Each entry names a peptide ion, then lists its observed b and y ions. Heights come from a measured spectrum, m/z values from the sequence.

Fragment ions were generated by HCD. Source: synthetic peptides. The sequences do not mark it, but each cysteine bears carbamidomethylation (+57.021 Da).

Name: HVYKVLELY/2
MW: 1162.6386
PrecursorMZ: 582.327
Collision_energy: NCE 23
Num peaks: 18
182.081 8 y(1)
237.135 38 b(2)
295.165 15 y(2)
370.726 3 b(6)++
400.198 3 b(3)
424.208 2 y(3)
435.248 14 b(7)++
491.790 100 b(8)++
528.293 2 b(4)
537.292 1 y(4)
627.361 5 b(5)
636.360 1 y(5)
740.445 10 b(6)
764.455 3 y(6)
869.488 17 b(7)
927.519 46 y(7)
982.572 5 b(8)
1026.587 11 y(8)

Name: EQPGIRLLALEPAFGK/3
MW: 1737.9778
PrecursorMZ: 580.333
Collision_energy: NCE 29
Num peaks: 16
147.113 4 y(1)
204.134 7 y(2)
258.108 11 b(2)
260.150 5 y(5)++
351.203 5 y(3)
422.240 1 y(4)
519.293 21 y(5)
607.866 5 y(11)++
648.335 5 y(6)
664.408 1 y(12)++
692.919 6 y(13)++
741.446 100 y(14)++
761.419 4 y(7)
805.475 1 y(15)++
832.456 6 y(8)
945.540 1 y(9)

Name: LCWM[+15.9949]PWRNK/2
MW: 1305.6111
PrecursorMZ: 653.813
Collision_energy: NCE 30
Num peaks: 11
147.113 22 y(1)
274.122 51 b(2)
417.257 12 y(3)
460.201 25 b(3)
517.255 13 y(7)++
580.760 3 b(8)++
597.271 30 y(8)++
607.237 4 b(4)
700.389 100 y(5)
847.424 18 y(6)
1033.504 46 y(7)

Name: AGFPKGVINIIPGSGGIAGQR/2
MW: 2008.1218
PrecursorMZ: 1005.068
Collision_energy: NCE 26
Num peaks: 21
175.119 4 y(1)
360.199 2 y(3)
431.236 1 y(4)
501.282 2 b(5)
558.303 4 b(6)
657.372 17 b(7)
770.456 14 b(8)
802.417 2 y(9)
867.505 55 y(18)++
884.499 5 b(9)
899.469 100 y(10)
941.039 7 y(19)++
969.550 4 y(20)++
997.583 20 b(10)
1012.553 33 y(11)
1110.667 41 b(11)
1125.637 9 y(12)
1239.680 17 y(13)
1352.765 17 y(14)
1451.833 2 y(15)
1508.854 12 y(16)

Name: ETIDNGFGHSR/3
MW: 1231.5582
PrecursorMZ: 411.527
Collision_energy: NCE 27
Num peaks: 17
175.119 27 y(1)
200.109 5 y(3)++
228.619 6 y(4)++
231.098 4 b(2)
262.151 13 y(2)
302.154 8 y(5)++
330.664 34 y(6)++
387.686 40 y(7)++
399.210 13 y(3)
445.199 100 y(8)++
456.231 62 y(4)
501.741 27 y(9)++
552.265 3 y(10)++
603.300 18 y(5)
660.321 28 y(6)
774.364 12 y(7)
889.391 15 y(8)

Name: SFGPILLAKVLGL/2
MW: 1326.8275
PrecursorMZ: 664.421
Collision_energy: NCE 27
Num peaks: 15
132.102 25 y(1)
189.123 55 y(2)
235.108 39 b(2)
302.207 16 y(3)
518.860 100 y(10)++
529.371 19 y(5)
547.371 16 y(11)++
600.408 75 y(6)
713.492 91 y(7)
826.576 80 y(8)
1026.635 40 b(10)
1036.713 21 y(10)
1093.734 39 y(11)
1139.719 36 b(11)
1196.740 15 b(12)

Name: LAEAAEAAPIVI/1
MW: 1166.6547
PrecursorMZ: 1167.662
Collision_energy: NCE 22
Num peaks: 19
185.128 1 b(2)
231.170 1 y(2)
314.171 1 b(3)
344.254 1 y(3)
385.208 3 b(4)
441.307 27 y(4)
456.245 8 b(5)
512.344 12 y(5)
583.381 3 y(6)
585.288 7 b(6)
656.325 33 b(7)
712.424 2 y(7)
727.362 100 b(8)
783.461 1 y(8)
824.415 3 b(9)
854.498 1 y(9)
937.499 11 b(10)
983.541 1 y(10)
1036.567 16 b(11)

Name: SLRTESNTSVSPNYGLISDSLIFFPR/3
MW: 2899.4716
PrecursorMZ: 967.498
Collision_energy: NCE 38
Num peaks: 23
175.119 37 y(1)
201.123 17 b(2)
272.172 52 y(2)
419.240 35 y(3)
566.309 40 y(4)
587.315 16 b(5)
674.347 10 b(6)
679.393 31 y(5)
788.390 13 b(7)
792.477 7 y(6)
879.509 85 y(7)
889.437 17 b(8)
976.469 36 b(9)
994.536 32 y(8)
1075.538 46 b(10)
1081.568 100 y(9)
1162.570 53 b(11)
1194.652 69 y(10)
1307.736 16 y(11)
1364.757 44 y(12)
1373.666 11 b(13)
1527.821 12 y(13)
1738.916 12 y(15)

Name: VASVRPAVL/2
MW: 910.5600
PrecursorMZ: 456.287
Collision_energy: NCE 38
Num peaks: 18
132.102 20 y(1)
171.113 34 b(2)
231.170 6 y(2)
257.161 1 b(5)++
258.145 4 b(3)
302.207 1 y(3)
305.687 1 b(6)++
341.206 1 b(7)++
357.213 1 b(4)
399.260 15 y(4)
513.314 8 b(5)
555.361 10 y(5)
610.367 12 b(6)
654.430 17 y(6)
681.404 26 b(7)
741.462 100 y(7)
780.473 6 b(8)
812.499 64 y(8)

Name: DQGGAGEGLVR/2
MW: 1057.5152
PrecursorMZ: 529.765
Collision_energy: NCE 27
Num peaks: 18
175.119 5 y(1)
244.093 39 b(2)
274.187 5 y(2)
301.114 8 b(3)
351.201 1 y(7)++
358.136 4 b(4)
387.271 1 y(3)
408.222 1 y(9)++
429.173 3 b(5)
444.293 15 y(4)
472.251 2 y(10)++
573.336 6 y(5)
615.237 1 b(7)
630.357 35 y(6)
701.394 13 y(7)
758.416 18 y(8)
785.342 1 b(9)
815.437 100 y(9)